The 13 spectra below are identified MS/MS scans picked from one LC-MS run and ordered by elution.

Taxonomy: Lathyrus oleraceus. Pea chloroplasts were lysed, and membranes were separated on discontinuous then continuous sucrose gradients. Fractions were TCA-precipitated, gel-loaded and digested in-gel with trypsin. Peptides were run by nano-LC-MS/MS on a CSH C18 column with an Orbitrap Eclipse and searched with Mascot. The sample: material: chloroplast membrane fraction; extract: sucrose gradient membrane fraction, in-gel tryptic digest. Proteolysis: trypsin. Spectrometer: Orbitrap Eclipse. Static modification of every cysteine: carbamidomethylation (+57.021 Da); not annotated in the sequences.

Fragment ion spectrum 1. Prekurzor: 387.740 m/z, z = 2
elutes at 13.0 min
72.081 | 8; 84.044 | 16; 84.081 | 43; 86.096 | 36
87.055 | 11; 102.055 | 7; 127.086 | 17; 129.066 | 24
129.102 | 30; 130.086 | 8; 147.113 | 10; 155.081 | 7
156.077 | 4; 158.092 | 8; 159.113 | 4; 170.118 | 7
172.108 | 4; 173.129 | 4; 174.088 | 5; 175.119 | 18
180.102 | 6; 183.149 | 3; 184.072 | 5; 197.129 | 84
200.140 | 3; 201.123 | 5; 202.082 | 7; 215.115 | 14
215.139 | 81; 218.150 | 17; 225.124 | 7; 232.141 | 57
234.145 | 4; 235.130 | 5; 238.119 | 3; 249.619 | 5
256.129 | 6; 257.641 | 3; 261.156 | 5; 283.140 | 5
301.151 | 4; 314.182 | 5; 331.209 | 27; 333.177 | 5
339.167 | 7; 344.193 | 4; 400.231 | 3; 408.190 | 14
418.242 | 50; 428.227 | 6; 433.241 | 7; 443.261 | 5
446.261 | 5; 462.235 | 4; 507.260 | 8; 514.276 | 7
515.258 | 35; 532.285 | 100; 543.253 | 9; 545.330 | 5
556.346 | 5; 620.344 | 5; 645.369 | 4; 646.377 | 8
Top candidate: KTVLDAK [high, 90%]
Assigned peaks: 84.081 [K-NH3 immonium], 86.096 [L/I immonium], 129.102 [y1-H2O], 218.150 [y2], 147.113 [y1], 646.377 [y6], 72.081 [V immonium], 130.086 [y1-NH3], 446.261 [y4], 545.330 [y5], 201.123 [y2-NH3], 333.177 [y3], 200.140 [y2-H2O]

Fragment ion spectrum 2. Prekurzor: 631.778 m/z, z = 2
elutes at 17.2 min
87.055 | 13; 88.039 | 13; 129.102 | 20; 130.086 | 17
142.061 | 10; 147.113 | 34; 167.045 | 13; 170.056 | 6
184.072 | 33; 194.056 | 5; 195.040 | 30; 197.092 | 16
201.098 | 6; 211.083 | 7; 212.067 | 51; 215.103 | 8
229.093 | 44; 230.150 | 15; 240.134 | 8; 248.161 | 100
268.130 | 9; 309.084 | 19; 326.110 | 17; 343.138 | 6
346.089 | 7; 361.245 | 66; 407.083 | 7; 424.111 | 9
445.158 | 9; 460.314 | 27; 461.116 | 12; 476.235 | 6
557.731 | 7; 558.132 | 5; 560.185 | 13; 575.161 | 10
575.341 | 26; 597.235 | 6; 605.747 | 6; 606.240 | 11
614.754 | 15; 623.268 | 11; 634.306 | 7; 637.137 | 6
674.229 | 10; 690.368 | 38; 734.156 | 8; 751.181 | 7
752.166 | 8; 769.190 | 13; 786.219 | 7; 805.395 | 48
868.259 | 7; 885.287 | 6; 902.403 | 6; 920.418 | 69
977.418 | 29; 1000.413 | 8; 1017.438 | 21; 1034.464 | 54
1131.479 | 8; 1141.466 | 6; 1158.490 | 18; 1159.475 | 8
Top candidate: NNNDDDDVITK [very high, 99%]
Assigned peaks: 248.161 [y2], 920.418 [y8], 361.245 [y3], 1034.464 [y9], 212.067 [b2-NH3], 805.395 [y7], 229.093 [b2], 690.368 [y6], 147.113 [y1], 460.314 [y4], 575.341 [y5], 1017.438 [y9-NH3], 129.102 [y1-H2O], 130.086 [y1-NH3], 326.110 [b3-NH3], 230.150 [y2-H2O], 87.055 [a1], 88.039 [D immonium], 461.116 [DDDD internal], 623.268 [p-NH3++], 445.158 [DDDV internal], 215.103 [DV internal], 1131.479 [y10-NH3], 346.089 [DDD internal], 211.083 [b2-H2O], 786.219 [b7-NH3], 902.403 [y8-H2O], 885.287 [b8-NH3], 201.098 [a2], 343.138 [b3]

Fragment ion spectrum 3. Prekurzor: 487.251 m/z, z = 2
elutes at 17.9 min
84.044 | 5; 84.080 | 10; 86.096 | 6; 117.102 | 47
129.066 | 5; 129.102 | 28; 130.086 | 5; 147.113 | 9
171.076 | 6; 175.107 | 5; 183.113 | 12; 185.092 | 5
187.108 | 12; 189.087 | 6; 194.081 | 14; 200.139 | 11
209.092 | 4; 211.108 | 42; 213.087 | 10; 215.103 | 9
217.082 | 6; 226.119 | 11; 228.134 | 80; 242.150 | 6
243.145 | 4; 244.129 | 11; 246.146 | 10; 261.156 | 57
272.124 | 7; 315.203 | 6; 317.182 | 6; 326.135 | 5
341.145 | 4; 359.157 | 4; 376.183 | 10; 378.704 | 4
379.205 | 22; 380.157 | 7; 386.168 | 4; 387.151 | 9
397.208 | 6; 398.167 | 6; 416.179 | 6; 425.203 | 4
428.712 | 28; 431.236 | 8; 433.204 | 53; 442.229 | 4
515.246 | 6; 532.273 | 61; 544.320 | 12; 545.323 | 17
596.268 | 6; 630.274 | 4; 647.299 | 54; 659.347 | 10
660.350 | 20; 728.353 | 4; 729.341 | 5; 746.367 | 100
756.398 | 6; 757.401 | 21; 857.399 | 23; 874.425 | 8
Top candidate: VQVDVGDNK [very high, 99%]
Assigned peaks: 746.367 [y7], 228.134 [b2], 532.273 [y5], 261.156 [y2], 647.299 [y6], 433.204 [y4], 211.108 [b2-NH3], 129.102 [y1-H2O], 428.712 [y8-H2O++], 857.399 [y8-NH3], 187.108 [VD-CO internal], 244.129 [y2-NH3], 200.139 [a2], 84.080 [K-NH3 immonium], 376.183 [y3], 387.151 [DVGD internal], 215.103 [VD internal], 147.113 [y1], 874.425 [y8], 272.124 [DVG internal], 515.246 [y5-NH3], 416.179 [y4-NH3], 130.086 [y1-NH3], 729.341 [y7-NH3], 84.044 [Q-NH3 immonium], 425.203 [b4-NH3], 728.353 [y7-H2O], 630.274 [y6-NH3], 386.168 [VGDN internal], 243.145 [y2-H2O], 359.157 [y3-NH3], 442.229 [b4]
Probable second peptide in the scan: TDPDLANAR [z=2] - 217.082 [b2], 431.236 [y4], 544.320 [y5], 659.347 [y6], 756.398 [y7]

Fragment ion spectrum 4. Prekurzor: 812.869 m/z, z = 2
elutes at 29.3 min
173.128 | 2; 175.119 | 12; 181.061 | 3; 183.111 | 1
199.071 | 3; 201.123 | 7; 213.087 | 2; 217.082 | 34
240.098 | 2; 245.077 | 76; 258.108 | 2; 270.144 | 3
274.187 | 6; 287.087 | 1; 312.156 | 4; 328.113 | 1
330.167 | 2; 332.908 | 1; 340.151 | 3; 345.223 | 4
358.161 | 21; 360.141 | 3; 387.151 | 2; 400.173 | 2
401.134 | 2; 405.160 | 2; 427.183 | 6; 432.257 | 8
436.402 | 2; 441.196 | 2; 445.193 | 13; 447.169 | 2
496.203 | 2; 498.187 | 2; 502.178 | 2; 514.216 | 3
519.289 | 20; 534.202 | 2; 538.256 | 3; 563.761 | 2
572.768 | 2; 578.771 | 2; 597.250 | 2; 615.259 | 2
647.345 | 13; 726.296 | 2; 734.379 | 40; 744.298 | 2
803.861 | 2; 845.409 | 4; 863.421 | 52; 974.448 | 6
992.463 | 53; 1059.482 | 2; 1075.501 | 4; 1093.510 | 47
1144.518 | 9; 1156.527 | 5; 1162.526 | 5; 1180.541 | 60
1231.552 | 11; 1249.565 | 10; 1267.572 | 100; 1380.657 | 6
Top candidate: DEISSTEESQSSAVR [very high, 99%]
Assigned peaks: 1267.572 [y12], 245.077 [b2], 1180.541 [y11], 992.463 [y9], 863.421 [y8], 1093.510 [y10], 734.379 [y7], 217.082 [a2], 358.161 [b3], 519.289 [y5], 647.345 [y6], 445.193 [b4], 175.119 [y1], 1249.565 [y12-H2O], 432.257 [y4], 201.123 [IS internal], 427.183 [b4-H2O], 274.187 [y2], 1380.657 [y13], 974.448 [y9-H2O], 1162.526 [y11-H2O], 345.223 [y3], 1075.501 [y10-H2O], 845.409 [y8-H2O], 538.256 [y10-H2O++], 340.151 [b3-H2O], 514.216 [b5-H2O], 360.141 [TEE internal], 615.259 [b6-H2O], 173.128 [IS-CO internal], 405.160 [SSTE internal], 330.167 [a3], 803.861 [p-H2O++], 744.298 [b7-H2O], 447.169 [STEE internal], 183.111 [IS-H2O internal]

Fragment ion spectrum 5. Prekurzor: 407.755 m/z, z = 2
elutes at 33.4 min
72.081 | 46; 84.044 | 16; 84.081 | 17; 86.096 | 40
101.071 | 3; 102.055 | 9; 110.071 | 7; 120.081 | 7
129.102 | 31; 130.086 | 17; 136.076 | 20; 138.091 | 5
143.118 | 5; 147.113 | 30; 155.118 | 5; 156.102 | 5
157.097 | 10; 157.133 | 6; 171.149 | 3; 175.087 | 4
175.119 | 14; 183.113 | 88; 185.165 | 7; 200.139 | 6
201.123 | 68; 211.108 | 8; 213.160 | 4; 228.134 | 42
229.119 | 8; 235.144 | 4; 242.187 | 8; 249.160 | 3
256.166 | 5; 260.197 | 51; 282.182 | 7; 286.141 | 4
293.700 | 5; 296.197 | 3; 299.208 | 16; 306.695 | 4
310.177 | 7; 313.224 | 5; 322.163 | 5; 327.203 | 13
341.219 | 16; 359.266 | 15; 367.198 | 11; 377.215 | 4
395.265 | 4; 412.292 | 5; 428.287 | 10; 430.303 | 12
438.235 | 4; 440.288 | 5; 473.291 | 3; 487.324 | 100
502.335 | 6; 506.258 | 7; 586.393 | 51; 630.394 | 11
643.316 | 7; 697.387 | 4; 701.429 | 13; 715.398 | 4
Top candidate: EVVGAVLK [very high, 99%]
Assigned peaks: 487.324 [y5], 201.123 [a2], 260.197 [y2], 586.393 [y6], 72.081 [V immonium], 228.134 [VGA internal], 86.096 [L/I immonium], 129.102 [y1-H2O], 147.113 [y1], 130.086 [y1-NH3], 84.081 [K-NH3 immonium], 84.044 [E-H2O immonium], 341.219 [GAVL internal], 359.266 [y3], 327.203 [VVGA internal], 430.303 [y4], 367.198 [b4-H2O], 157.097 [VG internal], 102.055 [a1], 229.119 [b2], 242.187 [y2-H2O], 211.108 [b2-H2O], 185.165 [VL-CO internal], 310.177 [b3-H2O], 412.292 [y4-H2O], 256.166 [VVG internal], 293.700 [y6++], 213.160 [VL internal], 438.235 [b5-H2O]

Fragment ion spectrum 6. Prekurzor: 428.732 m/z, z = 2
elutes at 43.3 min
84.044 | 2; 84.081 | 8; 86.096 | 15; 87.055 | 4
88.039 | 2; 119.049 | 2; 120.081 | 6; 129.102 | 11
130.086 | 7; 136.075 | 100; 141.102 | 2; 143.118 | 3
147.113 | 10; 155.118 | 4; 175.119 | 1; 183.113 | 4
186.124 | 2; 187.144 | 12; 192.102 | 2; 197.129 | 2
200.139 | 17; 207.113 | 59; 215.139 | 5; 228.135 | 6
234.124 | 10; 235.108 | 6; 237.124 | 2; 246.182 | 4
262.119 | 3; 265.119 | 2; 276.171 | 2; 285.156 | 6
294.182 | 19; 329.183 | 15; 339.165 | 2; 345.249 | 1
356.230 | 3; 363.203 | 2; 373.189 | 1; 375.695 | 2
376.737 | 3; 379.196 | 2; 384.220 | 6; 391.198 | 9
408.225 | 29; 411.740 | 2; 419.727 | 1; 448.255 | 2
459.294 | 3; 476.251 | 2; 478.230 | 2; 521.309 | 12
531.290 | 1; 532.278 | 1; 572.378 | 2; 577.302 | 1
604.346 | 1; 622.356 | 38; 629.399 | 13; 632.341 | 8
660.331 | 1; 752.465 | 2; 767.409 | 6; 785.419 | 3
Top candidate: AYTINFK [very high, 99%]
Assigned peaks: 136.075 [Y immonium], 207.113 [a2], 622.356 [y5], 408.225 [y3], 294.182 [y2], 86.096 [L/I immonium], 329.183 [TIN internal], 187.144 [TI-CO internal], 521.309 [y4], 129.102 [y1-H2O], 147.113 [y1], 234.124 [NF-CO internal], 391.198 [y3-NH3], 84.081 [K-NH3 immonium], 130.086 [y1-NH3], 120.081 [F immonium], 767.409 [y6-H2O], 235.108 [b2], 215.139 [TI internal], 87.055 [N immonium], 785.419 [y6], 262.119 [NF internal], 197.129 [TI-H2O internal], 276.171 [y2-H2O], 476.251 [TINF internal], 265.119 [YT internal], 237.124 [YT-CO internal], 604.346 [y5-H2O], 419.727 [p-H2O++]
Probable second peptide in the scan: NLGLNVVK [z=2] - 228.135 [b2], 246.182 [y2], 285.156 [b3], 345.249 [y3], 459.294 [y4], 572.378 [y5], 629.399 [y6]

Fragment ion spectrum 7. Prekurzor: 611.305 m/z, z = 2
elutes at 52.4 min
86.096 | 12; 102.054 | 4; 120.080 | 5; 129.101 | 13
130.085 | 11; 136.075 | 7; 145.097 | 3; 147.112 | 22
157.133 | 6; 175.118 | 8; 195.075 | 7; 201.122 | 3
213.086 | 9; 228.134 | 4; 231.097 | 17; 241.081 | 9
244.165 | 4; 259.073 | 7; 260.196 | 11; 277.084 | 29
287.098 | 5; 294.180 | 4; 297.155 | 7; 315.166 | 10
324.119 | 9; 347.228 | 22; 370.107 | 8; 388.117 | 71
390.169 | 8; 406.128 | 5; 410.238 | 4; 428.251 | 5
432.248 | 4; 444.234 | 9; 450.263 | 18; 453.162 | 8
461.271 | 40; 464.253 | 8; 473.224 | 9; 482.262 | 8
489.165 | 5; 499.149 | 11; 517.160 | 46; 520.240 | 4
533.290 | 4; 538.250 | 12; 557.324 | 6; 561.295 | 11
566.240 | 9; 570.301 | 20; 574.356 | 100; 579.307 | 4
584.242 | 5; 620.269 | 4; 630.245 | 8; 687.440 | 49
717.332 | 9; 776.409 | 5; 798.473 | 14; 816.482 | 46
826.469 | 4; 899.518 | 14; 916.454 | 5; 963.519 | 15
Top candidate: EEM[+15.9949]EILNSLK [very high, 99%]
Assigned peaks: 574.356 [y5], 388.117 [b3-H2O], 687.440 [y6], 517.160 [b4-H2O], 816.482 [y7], 461.271 [y4], 277.084 [EM[+15.9949] internal], 347.228 [y3], 147.112 [y1], 450.263 [y8-CH4SO++], 231.097 [a2], 963.519 [y8], 798.473 [y7-H2O], 899.518 [y8-CH4SO], 129.101 [y1-H2O], 86.096 [L/I immonium], 260.196 [y2], 130.085 [y1-NH3], 315.166 [LNS internal], 241.081 [b2-H2O], 630.245 [b5-H2O], 390.169 [M[+15.9949]EI internal], 482.262 [y8++], 297.155 [LNS-H2O internal], 259.073 [EM[+15.9949]-H2O internal], 557.324 [y5-NH3], 428.251 [ILNS internal], 406.128 [b3], 228.134 [LN internal], 102.054 [a1], 579.307 [p-CH4SO++], 201.122 [SL internal]

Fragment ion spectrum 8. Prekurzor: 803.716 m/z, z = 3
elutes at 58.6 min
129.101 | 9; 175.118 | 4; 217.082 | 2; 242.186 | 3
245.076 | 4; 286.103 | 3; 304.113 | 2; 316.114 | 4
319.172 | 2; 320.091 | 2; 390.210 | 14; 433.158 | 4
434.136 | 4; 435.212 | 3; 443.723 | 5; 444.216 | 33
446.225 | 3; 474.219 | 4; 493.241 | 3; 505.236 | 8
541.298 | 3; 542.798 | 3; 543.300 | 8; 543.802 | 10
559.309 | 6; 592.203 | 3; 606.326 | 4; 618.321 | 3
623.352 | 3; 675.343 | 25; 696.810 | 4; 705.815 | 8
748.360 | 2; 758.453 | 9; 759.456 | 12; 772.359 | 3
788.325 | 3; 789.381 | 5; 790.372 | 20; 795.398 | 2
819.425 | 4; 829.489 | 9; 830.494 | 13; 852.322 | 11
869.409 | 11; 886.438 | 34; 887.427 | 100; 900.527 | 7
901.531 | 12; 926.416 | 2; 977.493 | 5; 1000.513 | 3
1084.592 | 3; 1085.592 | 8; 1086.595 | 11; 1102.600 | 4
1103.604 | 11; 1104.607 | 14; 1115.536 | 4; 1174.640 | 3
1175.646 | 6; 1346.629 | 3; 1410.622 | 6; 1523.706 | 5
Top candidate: IKTDTPYGTGGGM[+15.9949]DLPNGLDASGR [very high, 99%]
Assigned peaks: 886.438 [y9], 675.343 [y7], 390.210 [y4], 869.409 [y9-NH3], 505.236 [y5], 705.815 [b14++], 1410.622 [b14], 559.309 [b5], 789.381 [y8], 443.723 [y9++], 977.493 [b9], 1523.706 [b15], 819.425 [b7], 696.810 [b14-H2O++], 175.118 [y1], 618.321 [y6], 242.186 [b2], 446.225 [KTDT internal], 435.212 [y9-NH3++], 1346.629 [b14-CH4SO], 541.298 [b5-H2O], 772.359 [y8-NH3], 320.091 [GM[+15.9949]D internal], 319.172 [y3]

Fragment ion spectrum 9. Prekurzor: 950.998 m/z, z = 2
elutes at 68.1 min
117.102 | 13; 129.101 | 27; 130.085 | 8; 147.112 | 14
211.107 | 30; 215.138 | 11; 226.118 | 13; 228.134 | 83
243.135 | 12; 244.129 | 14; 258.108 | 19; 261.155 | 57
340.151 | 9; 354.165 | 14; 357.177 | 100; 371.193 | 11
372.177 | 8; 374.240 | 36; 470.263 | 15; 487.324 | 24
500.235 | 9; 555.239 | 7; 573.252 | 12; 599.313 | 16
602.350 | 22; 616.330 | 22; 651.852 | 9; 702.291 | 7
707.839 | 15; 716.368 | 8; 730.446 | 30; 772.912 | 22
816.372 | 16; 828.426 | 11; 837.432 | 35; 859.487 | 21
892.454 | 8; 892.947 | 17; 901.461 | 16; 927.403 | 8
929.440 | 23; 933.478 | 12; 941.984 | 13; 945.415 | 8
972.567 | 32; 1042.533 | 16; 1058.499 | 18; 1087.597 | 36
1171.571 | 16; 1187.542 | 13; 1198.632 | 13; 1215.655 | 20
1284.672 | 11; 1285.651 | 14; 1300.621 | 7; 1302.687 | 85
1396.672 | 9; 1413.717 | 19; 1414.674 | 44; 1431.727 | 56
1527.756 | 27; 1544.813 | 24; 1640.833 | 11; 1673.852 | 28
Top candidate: VQELESQDLEKDILNK [very high, 99%]
Assigned peaks: 357.177 [b3], 1302.687 [y11], 228.134 [b2], 261.155 [y2], 1431.727 [y12], 1414.674 [b12], 1087.597 [y9], 374.240 [y3], 837.432 [y14++], 972.567 [y8], 211.107 [b2-NH3], 730.446 [y6], 1673.852 [y14], 1527.756 [b13], 129.101 [y1-H2O], 1544.813 [y13], 487.324 [y4], 602.350 [y5], 772.912 [y13++], 859.487 [y7], 1215.655 [y10], 258.108 [QE internal], 1413.717 [y12-H2O], 892.947 [y15-NH3++], 901.461 [y15++], 470.263 [b4], 707.839 [b12++], 1285.651 [y11-NH3], 147.112 [y1], 244.129 [y2-NH3], 354.165 [ELE-H2O internal], 941.984 [p-H2O++], 1198.632 [y10-NH3], 243.135 [EL internal], 1640.833 [b14], 371.193 [QEL internal], 828.426 [y14-H2O++], 215.138 [EL-CO internal], 1284.672 [y11-H2O], 500.235 [QELE internal], 340.151 [b3-NH3], 651.852 [y11++], 716.368 [y12++], 892.454 [y15-H2O++], 130.085 [y1-NH3], 372.177 [ELE internal]

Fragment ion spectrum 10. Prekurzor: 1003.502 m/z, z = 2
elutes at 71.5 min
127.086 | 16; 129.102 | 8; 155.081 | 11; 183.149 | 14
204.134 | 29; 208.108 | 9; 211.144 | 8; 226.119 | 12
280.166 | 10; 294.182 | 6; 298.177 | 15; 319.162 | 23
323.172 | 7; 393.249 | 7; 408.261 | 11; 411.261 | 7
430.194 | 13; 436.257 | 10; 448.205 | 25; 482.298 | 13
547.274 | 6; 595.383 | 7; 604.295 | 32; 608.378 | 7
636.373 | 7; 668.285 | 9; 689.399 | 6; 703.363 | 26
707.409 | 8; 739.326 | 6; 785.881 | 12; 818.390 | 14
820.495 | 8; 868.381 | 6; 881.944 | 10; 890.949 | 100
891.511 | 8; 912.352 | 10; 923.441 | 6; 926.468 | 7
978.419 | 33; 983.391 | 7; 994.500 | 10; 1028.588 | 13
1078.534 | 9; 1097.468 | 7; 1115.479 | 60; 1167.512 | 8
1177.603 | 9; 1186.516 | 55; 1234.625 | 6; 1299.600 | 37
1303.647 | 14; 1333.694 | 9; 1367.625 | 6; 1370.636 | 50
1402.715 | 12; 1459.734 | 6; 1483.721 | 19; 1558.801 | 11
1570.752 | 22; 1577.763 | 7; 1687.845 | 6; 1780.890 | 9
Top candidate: GPAPLSLALAHCDVGVEDGK [very high, 99%]
Assigned peaks: 890.949 [y17++], 1115.479 [y10], 1186.516 [y11], 1370.636 [y13], 1299.600 [y12], 978.419 [y9], 604.295 [y6], 204.134 [y2], 703.363 [y7], 448.205 [y4], 319.162 [y3], 1570.752 [y15], 1483.721 [y14], 127.086 [a2], 298.177 [PLS internal], 818.390 [y8], 183.149 [PL-CO internal], 1303.647 [b13], 482.298 [PLSLA internal], 1028.588 [b11], 430.194 [y4-H2O], 785.881 [y15++], 226.119 [b3], 1402.715 [b14], 155.081 [b2], 1558.801 [b16], 408.261 [a5], 994.500 [p-H2O++], 436.257 [b5], 881.944 [y17-H2O++], 280.166 [PLS-H2O internal], 1780.890 [y17], 208.108 [b3-H2O], 707.409 [b8], 129.102 [y1-H2O], 211.144 [PL internal], 820.495 [b9], 323.172 [b4], 1097.468 [y10-H2O], 595.383 [PLSLAL internal], 411.261 [PLSL internal], 608.378 [a7], 926.468 [y18++], 636.373 [b7], 1459.734 [b15], 547.274 [y5], 1687.845 [b17], 689.399 [b8-H2O]

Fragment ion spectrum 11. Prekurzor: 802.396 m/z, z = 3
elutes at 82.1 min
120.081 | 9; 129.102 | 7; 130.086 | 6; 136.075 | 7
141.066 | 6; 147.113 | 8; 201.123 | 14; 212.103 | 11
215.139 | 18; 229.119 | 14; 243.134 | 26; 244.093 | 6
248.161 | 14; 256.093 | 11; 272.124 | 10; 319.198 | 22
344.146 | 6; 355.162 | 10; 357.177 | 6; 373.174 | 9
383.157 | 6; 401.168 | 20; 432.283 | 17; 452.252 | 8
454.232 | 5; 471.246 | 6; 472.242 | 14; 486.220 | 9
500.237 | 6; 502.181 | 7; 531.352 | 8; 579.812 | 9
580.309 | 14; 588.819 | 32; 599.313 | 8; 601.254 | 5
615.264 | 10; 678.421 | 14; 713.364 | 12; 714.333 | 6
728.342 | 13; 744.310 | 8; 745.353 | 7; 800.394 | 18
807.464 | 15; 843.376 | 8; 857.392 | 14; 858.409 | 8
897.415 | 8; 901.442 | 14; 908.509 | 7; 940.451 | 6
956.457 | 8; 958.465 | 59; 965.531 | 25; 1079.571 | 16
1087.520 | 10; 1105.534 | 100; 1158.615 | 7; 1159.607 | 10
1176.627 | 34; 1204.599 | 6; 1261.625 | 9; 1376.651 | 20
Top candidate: LEIDQEEVGTDPNGTEFVIATK [very high, 99%]
Assigned peaks: 1176.627 [y11], 588.819 [y11++], 243.134 [b2], 965.531 [y9], 319.198 [y3], 215.139 [a2], 432.283 [y4], 1079.571 [y10], 807.464 [y7], 857.392 [b7], 248.161 [y2], 678.421 [y6], 580.309 [y11-NH3++], 728.342 [b6], 212.103 [PN internal], 1159.607 [y11-NH3], 579.812 [y11-H2O++], 486.220 [EIDQ internal], 120.081 [F immonium], 373.174 [VGTD internal], 956.457 [b8], 147.113 [y1], 531.352 [y5], 129.102 [y1-H2O], 502.181 [DQEE internal], 908.509 [y8], 1158.615 [y11-H2O], 357.177 [IDQ internal], 244.093 [DQ internal], 471.246 [b4], 130.086 [y1-NH3]
Probable second peptide in the scan: VEDGVFGTSGGFGFTK [z=2] - 229.119 [b2], 344.146 [b3], 401.168 [b4], 452.252 [y4], 500.237 [b5], 713.364 [y7], 800.394 [y8], 901.442 [y9], 958.465 [y10], 1105.534 [y11], 1204.599 [y12], 1261.625 [y13], 1376.651 [y14]

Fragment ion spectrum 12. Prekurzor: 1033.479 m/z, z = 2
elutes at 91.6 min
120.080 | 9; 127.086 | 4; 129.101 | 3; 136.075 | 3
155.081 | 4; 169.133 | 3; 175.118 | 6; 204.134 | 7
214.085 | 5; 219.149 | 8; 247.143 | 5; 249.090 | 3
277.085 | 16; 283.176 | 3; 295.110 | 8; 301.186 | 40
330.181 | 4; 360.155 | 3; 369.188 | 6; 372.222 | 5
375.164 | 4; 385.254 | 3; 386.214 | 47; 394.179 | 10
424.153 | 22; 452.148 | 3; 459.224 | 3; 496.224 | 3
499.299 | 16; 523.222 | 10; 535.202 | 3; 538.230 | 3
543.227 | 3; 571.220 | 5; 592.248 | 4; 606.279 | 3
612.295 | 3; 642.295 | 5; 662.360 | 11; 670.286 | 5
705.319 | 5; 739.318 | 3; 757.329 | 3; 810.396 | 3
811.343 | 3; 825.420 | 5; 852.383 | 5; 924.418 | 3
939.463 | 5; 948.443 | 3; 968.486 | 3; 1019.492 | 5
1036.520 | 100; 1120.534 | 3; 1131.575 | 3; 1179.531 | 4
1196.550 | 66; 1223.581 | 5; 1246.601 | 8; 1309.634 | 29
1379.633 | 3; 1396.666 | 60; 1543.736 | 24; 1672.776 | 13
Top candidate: VFM[+15.9949]EFSLCPNYYLPNR [very high, 99%]
Assigned peaks: 1036.520 [y8], 1196.550 [y9], 1396.666 [y11], 386.214 [y3], 1309.634 [y10], 1543.736 [y12], 424.153 [FM[+15.9949]E internal], 277.085 [M[+15.9949]E internal], 499.299 [y4], 1672.776 [y13], 662.360 [y5], 394.179 [b3], 523.222 [b4], 120.080 [F immonium], 219.149 [a2], 295.110 [FM[+15.9949] internal], 369.188 [y3-NH3], 175.118 [y1], 825.420 [y6], 571.220 [FM[+15.9949]EF internal], 670.286 [b5], 247.143 [b2], 1019.492 [y8-NH3], 939.463 [y7], 642.295 [a5], 1179.531 [y9-NH3], 330.181 [b3-CH4SO], 375.164 [PNY internal], 538.230 [PNYY internal], 249.090 [M[+15.9949]E-CO internal], 1379.633 [y11-NH3], 739.318 [b6-H2O], 757.329 [b6], 136.075 [Y immonium], 459.224 [b4-CH4SO]

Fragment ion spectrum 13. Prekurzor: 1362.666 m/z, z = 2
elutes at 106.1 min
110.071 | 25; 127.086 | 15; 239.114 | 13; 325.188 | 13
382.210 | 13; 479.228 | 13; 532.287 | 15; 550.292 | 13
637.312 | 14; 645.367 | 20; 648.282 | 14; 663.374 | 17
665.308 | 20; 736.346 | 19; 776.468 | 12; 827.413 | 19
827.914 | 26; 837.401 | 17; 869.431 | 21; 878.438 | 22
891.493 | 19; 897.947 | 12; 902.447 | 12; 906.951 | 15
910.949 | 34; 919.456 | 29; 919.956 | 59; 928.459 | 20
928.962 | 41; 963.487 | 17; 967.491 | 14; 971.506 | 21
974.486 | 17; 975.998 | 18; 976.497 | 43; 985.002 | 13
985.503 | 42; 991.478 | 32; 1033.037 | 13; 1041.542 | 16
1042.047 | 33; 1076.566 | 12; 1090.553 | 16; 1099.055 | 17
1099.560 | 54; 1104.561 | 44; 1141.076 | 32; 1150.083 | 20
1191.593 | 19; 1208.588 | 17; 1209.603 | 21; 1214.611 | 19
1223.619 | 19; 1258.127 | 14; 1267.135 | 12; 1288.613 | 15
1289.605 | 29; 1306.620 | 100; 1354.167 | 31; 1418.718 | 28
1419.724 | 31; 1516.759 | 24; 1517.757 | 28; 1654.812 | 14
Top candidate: GPLNNWATHLSDPLHTTIIDTFSSS [high, 90%]
Assigned peaks: 1306.620 [b12], 919.956 [b17-H2O++ M+1], 1104.561 [b10], 976.497 [b18-NH3++], 928.962 [b17++ M+1], 1042.047 [b19++ M+1], 1141.076 [b21-NH3++], 991.478 [b9], 1354.167 [p-NH3++], 1419.724 [y13 M+1], 919.456 [b17-H2O++], 1289.605 [b12-NH3], 1517.757 [b14 M+1], 1418.718 [y13], 827.914 [b15++ M+1], 110.071 [H immonium], 1516.759 [b14], 869.431 [y8], 665.308 [b6-NH3], 928.459 [b17++], 827.413 [b15++], 736.346 [b7-NH3], 1214.611 [b22-NH3++], 1191.593 [b11], 975.998 [b18-H2O++], 1099.055 [b20++], 1208.588 [y11], 963.487 [a9], 1090.553 [b20-NH3++], 1041.542 [b19++], 127.086 [a2], 1288.613 [b12-H2O], 1258.127 [b23-NH3++], 325.188 [PLN internal], 479.228 [b5-NH3], 239.114 [TH internal], 985.002 [b18++], 382.210 [b4], 1033.037 [b19-NH3++], 1076.566 [a10]